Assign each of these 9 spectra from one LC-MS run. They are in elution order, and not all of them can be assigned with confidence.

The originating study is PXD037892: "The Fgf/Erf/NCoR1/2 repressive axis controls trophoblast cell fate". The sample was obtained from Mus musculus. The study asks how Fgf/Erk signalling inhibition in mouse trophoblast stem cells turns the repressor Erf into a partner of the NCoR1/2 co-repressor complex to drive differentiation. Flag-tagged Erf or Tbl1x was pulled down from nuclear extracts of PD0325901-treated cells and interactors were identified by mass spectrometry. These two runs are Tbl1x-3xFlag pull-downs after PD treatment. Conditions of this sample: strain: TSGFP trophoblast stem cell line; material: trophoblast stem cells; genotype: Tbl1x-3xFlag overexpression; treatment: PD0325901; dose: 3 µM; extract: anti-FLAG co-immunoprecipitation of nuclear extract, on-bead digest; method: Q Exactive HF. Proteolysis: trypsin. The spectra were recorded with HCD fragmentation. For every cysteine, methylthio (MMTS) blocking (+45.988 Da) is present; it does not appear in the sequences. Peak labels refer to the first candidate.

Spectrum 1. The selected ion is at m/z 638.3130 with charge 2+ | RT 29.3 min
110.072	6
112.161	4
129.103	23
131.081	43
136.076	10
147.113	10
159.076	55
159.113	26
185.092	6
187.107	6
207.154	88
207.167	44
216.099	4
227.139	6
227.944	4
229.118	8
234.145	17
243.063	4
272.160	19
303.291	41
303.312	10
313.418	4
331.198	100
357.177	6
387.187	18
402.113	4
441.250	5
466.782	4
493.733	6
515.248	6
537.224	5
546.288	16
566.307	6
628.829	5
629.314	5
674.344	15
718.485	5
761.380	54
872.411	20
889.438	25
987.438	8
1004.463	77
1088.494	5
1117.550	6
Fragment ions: 331.198 is y3; 1004.463 is y9; 159.076 is b2; 761.380 is y7; 131.081 is a2; 889.438 is y8; 129.103 is y1-18; 872.411 is y8-17; 272.160 is b3; 387.187 is b4; 234.145 is y2; 546.288 is y5; 674.344 is y6; 147.113 is y1; 987.438 is y9-17; 229.118 is LD internal; 185.092 is PS internal; 493.733 is y9-18^2+; 515.248 is b5; 357.177 is LDQ internal; 1117.550 is y10; 441.250 is y4-18; 216.099 is QS internal
Best match: SALDQSQSQPSK (99%)
Intensity explained: 65%
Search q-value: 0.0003
From protein: Serine/arginine repetitive matrix protein 2 (Srrm2, Q8BTI8)
Protein's organism: Mus musculus
Precursor neutral mass: 1274.611 Da
Specificity: one end was not made by the enzyme

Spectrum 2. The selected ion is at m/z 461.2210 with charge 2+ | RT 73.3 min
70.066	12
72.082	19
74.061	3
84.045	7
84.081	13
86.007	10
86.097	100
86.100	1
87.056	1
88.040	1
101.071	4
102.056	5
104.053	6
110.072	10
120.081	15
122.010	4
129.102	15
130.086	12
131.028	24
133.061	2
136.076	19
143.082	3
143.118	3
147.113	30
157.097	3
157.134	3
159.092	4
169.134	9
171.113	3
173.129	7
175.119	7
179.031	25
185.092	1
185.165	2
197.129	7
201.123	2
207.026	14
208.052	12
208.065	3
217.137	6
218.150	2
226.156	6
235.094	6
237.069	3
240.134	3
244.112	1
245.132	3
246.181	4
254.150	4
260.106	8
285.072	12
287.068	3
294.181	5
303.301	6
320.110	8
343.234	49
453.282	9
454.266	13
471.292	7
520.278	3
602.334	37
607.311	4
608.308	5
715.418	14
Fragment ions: 86.097 is L/I immonium; 343.234 is y3; 602.334 is y5; 147.113 is y1; 179.031 is a2; 72.082 is V immonium; 129.102 is y1-18; 715.418 is y6; 207.026 is b2; 84.081 is K-17 immonium; 454.266 is y4-17; 130.086 is y1-17; 70.066 is P immonium; 169.134 is PV-28 internal; 453.282 is y4-18; 260.106 is MQ internal; 320.110 is b3; 197.129 is PV internal; 84.045 is Q-17 immonium; 471.292 is y4; 217.137 is IM-28 internal; 104.053 is M immonium; 246.181 is y2; 101.071 is Q immonium; 245.132 is IM internal
Best match: GCIMQPVK (99%)
Intensity explained: 67%
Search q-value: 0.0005
From protein: Kinesin-like protein KIF20B (Kif20b, Q80WE4)
Protein's organism: Mus musculus
Precursor neutral mass: 920.427 Da
Specificity: one end was not made by the enzyme

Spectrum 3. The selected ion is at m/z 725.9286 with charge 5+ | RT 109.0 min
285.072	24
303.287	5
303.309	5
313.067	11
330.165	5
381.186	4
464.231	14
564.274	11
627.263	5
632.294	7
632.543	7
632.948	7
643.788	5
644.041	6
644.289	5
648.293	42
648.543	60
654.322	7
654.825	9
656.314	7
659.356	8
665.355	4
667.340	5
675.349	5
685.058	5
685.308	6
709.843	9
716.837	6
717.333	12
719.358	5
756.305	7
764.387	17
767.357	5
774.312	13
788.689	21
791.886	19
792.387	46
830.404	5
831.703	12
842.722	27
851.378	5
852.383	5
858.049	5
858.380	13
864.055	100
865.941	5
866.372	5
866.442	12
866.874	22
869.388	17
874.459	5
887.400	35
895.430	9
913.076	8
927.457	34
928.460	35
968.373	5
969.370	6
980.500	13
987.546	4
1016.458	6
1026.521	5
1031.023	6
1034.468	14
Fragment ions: 864.055 is y23^3+; 648.293 is y28^5+; 887.400 is b7; 788.689 is y21^3+; 869.388 is b7-18; 764.387 is y8; 1034.468 is b8; 774.312 is b6; 831.703 is y22^3+; 564.274 is y6; 895.430 is y9; 913.076 is y24^3+; 756.305 is b6-18; 1016.458 is b8-18; 330.165 is LSE internal; 627.263 is b5-18
Best match: EKEEEELFPESERPEM[+15.9949]LSEQEHMSISGSSAR at M+2 (75%) / EKEEEELFPESERPEMLSEQEHM[+15.9949]SISGSSAR at M+2 (5%)
The peaks do not settle the modification site.
From protein: Poly(U)-binding-splicing factor PUF60 (Puf60, Q3UEB3)
Protein's organism: Mus musculus
Precursor neutral mass: 3624.607 Da (M+2 peak)

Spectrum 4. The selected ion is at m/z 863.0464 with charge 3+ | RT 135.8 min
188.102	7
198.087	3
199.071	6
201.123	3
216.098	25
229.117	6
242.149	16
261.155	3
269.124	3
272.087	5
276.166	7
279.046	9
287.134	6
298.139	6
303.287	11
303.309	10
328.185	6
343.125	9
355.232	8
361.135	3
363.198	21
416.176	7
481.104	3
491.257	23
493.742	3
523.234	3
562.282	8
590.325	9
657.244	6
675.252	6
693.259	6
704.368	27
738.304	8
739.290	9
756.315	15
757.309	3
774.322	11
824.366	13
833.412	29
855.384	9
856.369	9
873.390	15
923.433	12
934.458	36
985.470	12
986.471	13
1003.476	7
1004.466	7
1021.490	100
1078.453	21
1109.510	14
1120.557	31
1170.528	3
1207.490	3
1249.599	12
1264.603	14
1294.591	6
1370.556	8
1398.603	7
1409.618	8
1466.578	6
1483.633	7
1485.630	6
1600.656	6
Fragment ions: 1021.490 is y9; 934.458 is y8; 1120.557 is y10; 833.412 is y7; 704.368 is y6; 216.098 is b2; 491.257 is y4; 363.198 is y3; 873.390 is b9; 756.315 is b8-18; 986.471 is b10; 1249.599 is y11; 774.322 is b8; 590.325 is y5; 855.384 is b9-18; 856.369 is b9-17; 279.046 is CE internal; 1398.603 is y12; 1004.466 is y9-17; 276.166 is y2; 188.102 is a2; 416.176 is b4; 1003.476 is y9-18; 229.117 is LD internal; 1600.656 is y14; 199.071 is b2-17; 1485.630 is y13; 675.252 is b7; 287.134 is b3; 1466.578 is b14; 328.185 is VLD internal; 657.244 is b7-18; 198.087 is b2-18; 269.124 is b3-18; 201.123 is LD-28 internal; 1170.528 is b12-18; 481.104 is DSCE internal
Best match: NTAEDGSVVLDSCEVSTENVQSTR at M+1 (99%)
Intensity explained: 69%
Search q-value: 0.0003
From protein: Kinesin-like protein KIF20B (Kif20b, Q80WE4)
Protein's organism: Mus musculus
Precursor neutral mass: 2586.117 Da (M+1 peak)

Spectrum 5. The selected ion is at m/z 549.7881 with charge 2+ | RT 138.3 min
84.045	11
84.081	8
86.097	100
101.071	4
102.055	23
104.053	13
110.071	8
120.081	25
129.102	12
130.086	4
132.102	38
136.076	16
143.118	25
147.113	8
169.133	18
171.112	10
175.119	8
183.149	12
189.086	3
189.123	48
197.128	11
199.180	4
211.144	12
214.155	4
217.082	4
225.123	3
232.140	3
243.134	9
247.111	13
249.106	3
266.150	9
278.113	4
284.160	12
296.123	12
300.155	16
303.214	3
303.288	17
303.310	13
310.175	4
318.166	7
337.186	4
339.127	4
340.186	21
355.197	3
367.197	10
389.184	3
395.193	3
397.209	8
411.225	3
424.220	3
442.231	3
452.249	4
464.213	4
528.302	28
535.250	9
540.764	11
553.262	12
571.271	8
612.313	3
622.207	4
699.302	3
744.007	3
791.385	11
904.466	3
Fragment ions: 86.097 is L/I immonium; 189.123 is y2; 132.102 is y1; 528.302 is y5; 102.055 is a1; 340.186 is PLE internal; 169.133 is PV-28 internal; 300.155 is y3-18; 284.160 is SPV internal; 211.144 is PL internal; 553.262 is b6-18; 183.149 is PL-28 internal; 296.123 is b3-18; 84.045 is E-18 immonium; 197.128 is PV internal; 171.112 is y2-18; 266.150 is SPV-18 internal; 243.134 is LE internal; 397.209 is PLEG internal; 571.271 is b6; 318.166 is y3; 217.082 is b2; 452.249 is PVSAP internal; 355.197 is PVSA internal; 395.193 is b4-18; 189.086 is a2; 225.123 is LE-18 internal; 411.225 is APLE internal
Best match: ESPVSAPLEGL (99%)
Intensity explained: 62%
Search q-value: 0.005
From protein: Nuclear receptor corepressor 1 (Ncor1, Q60974)
Protein's organism: Mus musculus
Precursor neutral mass: 1097.562 Da
Specificity: one end was not made by the enzyme

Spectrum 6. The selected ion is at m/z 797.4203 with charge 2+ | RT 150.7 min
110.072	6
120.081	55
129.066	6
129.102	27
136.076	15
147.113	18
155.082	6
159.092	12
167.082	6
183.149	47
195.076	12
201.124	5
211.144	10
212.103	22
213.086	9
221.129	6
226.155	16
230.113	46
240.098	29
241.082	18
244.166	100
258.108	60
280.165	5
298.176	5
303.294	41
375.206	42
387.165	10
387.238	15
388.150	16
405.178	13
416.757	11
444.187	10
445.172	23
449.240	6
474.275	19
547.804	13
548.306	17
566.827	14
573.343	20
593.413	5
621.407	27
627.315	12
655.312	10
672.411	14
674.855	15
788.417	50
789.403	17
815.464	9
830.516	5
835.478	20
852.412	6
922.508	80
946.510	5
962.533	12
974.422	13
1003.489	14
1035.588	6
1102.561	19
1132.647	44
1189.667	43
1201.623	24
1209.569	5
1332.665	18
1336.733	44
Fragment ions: 244.166 is y2; 922.508 is y8; 258.108 is b2; 120.081 is F immonium; 788.417 is precursor-18^2+; 183.149 is PI-28 internal; 230.113 is a2; 1132.647 is y10; 1336.733 is y12; 1189.667 is y11; 375.206 is y3; 240.098 is b2-18; 129.102 is y1-18; 1201.623 is b11-18; 445.172 is b4-17; 835.478 is y7; 573.343 is y5; 1102.561 is b10-18; 474.275 is y4; 1332.665 is b12-18; 241.082 is b2-17; 147.113 is y1; 226.155 is y2-18; 388.150 is b3-17; 136.076 is Y immonium; 672.411 is y6; 566.827 is y10^2+; 1003.489 is b9-18; 405.178 is b3; 387.165 is b3-18; 655.312 is b6-17; 444.187 is b4-18; 211.144 is PI internal; 155.082 is GP internal; 449.240 is SYVV internal; 1035.588 is y9; 201.124 is IS internal; 298.176 is PIS internal; 280.165 is PIS-18 internal
Best match: QEFGPISYVVVMPK (99%)
Intensity explained: 77%
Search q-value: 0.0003
From protein: Heterogeneous nuclear ribonucleoprotein L (Hnrnpl, Q8R081)
Protein's organism: Mus musculus
Precursor neutral mass: 1592.826 Da
Specificity: one end was not made by the enzyme

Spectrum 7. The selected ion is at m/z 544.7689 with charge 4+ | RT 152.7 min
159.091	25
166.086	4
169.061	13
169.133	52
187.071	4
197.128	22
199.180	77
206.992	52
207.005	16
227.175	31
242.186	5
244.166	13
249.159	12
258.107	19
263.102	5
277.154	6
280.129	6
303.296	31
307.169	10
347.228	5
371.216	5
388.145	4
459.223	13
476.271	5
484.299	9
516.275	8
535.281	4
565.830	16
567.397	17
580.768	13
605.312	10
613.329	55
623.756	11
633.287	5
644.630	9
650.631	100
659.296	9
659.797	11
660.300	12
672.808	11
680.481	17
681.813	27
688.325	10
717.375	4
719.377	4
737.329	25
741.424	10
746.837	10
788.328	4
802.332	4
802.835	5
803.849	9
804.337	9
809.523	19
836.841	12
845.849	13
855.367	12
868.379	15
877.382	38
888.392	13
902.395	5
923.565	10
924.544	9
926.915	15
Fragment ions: none made
Best match: none found
Precursor neutral mass: 2175.046 Da

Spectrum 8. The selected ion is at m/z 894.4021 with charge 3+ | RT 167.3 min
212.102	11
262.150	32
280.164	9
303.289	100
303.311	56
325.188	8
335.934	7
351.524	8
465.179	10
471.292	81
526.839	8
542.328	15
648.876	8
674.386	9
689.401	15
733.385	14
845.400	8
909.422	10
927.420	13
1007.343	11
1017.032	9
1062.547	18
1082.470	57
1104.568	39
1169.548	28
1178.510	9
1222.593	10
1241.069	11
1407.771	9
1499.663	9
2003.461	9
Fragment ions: 471.292 is y4; 1082.470 is y9; 1169.548 is b10; 542.328 is y5; 689.401 is y6; 927.420 is b8; 1499.663 is b13; 325.188 is PNL internal
Best match: DTFDHPTLIENESVCDEFAPNLK at M+1 (90%)
Intensity explained: 35%
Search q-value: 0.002
From protein: AT-rich interactive domain-containing protein 5B (Arid5b, Q8BM75)
Protein's organism: Mus musculus
Precursor neutral mass: 2680.184 Da (M+1 peak)

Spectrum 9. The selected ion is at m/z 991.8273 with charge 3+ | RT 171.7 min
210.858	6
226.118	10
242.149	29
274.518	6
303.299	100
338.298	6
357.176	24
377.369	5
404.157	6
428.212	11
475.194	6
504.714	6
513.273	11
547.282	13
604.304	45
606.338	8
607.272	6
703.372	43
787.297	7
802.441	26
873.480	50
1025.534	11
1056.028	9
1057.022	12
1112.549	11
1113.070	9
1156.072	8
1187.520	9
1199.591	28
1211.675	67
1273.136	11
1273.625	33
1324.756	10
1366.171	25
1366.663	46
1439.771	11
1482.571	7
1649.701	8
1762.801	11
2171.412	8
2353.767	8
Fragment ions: 1211.675 is y13; 873.480 is y10; 1366.663 is y27^2+ 13C; 604.304 is y7; 703.372 is y8; 242.149 is b2; 1199.591 is y24^2+; 802.441 is y9; 1366.171 is y27^2+; 357.176 is b3; 547.282 is y6; 1112.549 is y22^2+; 428.212 is b4; 1439.771 is y15; 1273.136 is y25^2+; 1324.756 is y14; 226.118 is PQ internal; 1056.028 is y21^2+; 606.338 is y13^2+; 1156.072 is y23^2+
Best match: LQDAFSSIGQSCHLDLPQIAVVGGQSAGK at M+1 (99%)
Intensity explained: 63%
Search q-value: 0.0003
From protein: Dynamin-2 (Dnm2, P39054)
Protein's organism: Mus musculus
Precursor neutral mass: 2972.460 Da (M+1 peak)